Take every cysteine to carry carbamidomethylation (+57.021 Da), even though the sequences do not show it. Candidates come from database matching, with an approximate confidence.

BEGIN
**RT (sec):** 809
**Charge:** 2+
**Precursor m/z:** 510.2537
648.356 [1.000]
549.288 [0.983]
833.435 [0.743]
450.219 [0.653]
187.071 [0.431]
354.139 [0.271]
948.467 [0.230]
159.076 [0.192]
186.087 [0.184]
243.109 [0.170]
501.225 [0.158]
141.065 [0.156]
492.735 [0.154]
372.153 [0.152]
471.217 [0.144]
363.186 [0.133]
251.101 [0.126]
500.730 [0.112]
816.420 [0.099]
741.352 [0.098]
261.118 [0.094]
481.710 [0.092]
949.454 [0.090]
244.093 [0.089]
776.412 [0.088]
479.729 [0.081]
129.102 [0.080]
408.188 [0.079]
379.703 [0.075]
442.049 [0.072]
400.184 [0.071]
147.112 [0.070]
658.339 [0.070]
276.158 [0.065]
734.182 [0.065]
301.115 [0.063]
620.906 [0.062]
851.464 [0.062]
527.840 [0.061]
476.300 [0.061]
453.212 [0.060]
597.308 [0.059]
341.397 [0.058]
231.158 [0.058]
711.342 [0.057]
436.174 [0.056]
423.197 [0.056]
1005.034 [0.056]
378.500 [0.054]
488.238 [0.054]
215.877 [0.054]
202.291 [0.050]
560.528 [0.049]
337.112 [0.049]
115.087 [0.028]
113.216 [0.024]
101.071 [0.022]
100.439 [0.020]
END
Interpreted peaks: 101.07 is Imm-Q; 129.10 is y1-H2O; 147.11 is y1; 159.08 is a2; 186.09 is int GQ; 187.07 is b2; 244.09 is b3; 276.16 is y2; 301.12 is int DGQ; 354.14 is b4-H2O; 363.19 is y3; 372.15 is b4; 379.70 is y7-H2O 2+; 400.18 is int DGQV; 450.22 is y4; 453.21 is b5-H2O; 471.22 is b5; 549.29 is y5; 648.36 is y6; 776.41 is y7; 816.42 is y8-NH3; 833.44 is y8; 948.47 is y9
Best match: ADGQVVSSEK [very high, 99%]
Modified residues: none
Formula: C41H70N12O18
Calculated monoisotopic mass: 1018.4931 Da
Precursor error: -0.3 ppm
Share of listed intensity explained: 69%
Cleavages seen: 9 of 9
Observed mass: 1018.493 Da
Stretches of unproven order: none

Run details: Experimental condition: run type: standard. These are HCD spectra. The sample consists of synthetic peptides.